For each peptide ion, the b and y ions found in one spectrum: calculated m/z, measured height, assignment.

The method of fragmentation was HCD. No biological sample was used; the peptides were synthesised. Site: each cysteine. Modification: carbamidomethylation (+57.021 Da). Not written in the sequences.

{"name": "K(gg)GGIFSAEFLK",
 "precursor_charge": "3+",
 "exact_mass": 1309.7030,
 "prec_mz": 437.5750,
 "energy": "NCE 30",
 "msms": [[694.377, 100, "y6"], [470.272, 79, "b4"], [607.345, 49, "y5"], [357.188, 42, "b3"], [536.308, 37, "y4"], [841.445, 26, "y7"], [617.341, 25, "b5"], [407.265, 24, "y3"], [260.197, 21, "y2"], [147.113, 20, "y1"], [704.373, 14, "b6"], [300.167, 12, "b2"]]}

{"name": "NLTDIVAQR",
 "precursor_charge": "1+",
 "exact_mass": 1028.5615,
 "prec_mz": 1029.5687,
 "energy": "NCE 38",
 "msms": [[586.367, 100, "y5"], [444.209, 76, "b4"], [228.134, 68, "b2"], [175.119, 59, "y1"], [557.293, 19, "b5"], [303.178, 15, "y2"], [374.215, 15, "y3"], [473.283, 14, "y4"], [329.182, 12, "b3"], [701.394, 8, "y6"], [656.361, 6, "b6"]]}

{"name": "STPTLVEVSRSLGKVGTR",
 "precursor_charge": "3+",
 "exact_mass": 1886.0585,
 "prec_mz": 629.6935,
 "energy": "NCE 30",
 "msms": [[849.997, 100, "y16(2+)"], [694.404, 45, "y13(2+)"], [750.946, 43, "y14(2+)"], [801.470, 36, "y15(2+)"], [644.870, 32, "y12(2+)"], [189.087, 20, "b2"], [580.349, 11, "y11(2+)"], [806.457, 9, "b16(2+)"], [530.815, 5, "y10(2+)"], [617.373, 5, "y6"], [175.119, 2, "y1"]]}

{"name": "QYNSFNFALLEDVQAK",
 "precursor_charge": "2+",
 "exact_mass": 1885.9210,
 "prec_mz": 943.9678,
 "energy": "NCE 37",
 "msms": [[445.277, 100, "y4"], [346.208, 76, "y3"], [689.346, 76, "y6"], [560.304, 74, "y5"], [218.150, 70, "y2"], [802.430, 66, "y7"], [292.129, 50, "b2"], [915.515, 48, "y8"], [986.552, 42, "y9"], [147.113, 34, "y1"], [406.172, 30, "b3"], [1133.620, 18, "y10"], [1247.663, 16, "y11"], [493.204, 8, "b4"], [1394.731, 6, "y12"], [1481.763, 4, "y13"], [1595.806, 4, "y14"], [754.315, 2, "b6"], [1085.505, 2, "b9"]]}

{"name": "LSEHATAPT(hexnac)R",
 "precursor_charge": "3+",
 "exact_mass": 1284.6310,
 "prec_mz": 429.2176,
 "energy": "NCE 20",
 "msms": [[538.262, 100, "b5"], [586.781, 95, "y9(2+)"], [576.299, 85, "y3"], [710.347, 69, "b7"], [467.225, 64, "b4"], [543.265, 40, "y8(2+)"], [639.310, 37, "b6"], [201.123, 27, "b2"], [175.119, 16, "y1"], [288.653, 13, "y3(2+)"], [647.336, 12, "y4"], [479.246, 8, "y2"]]}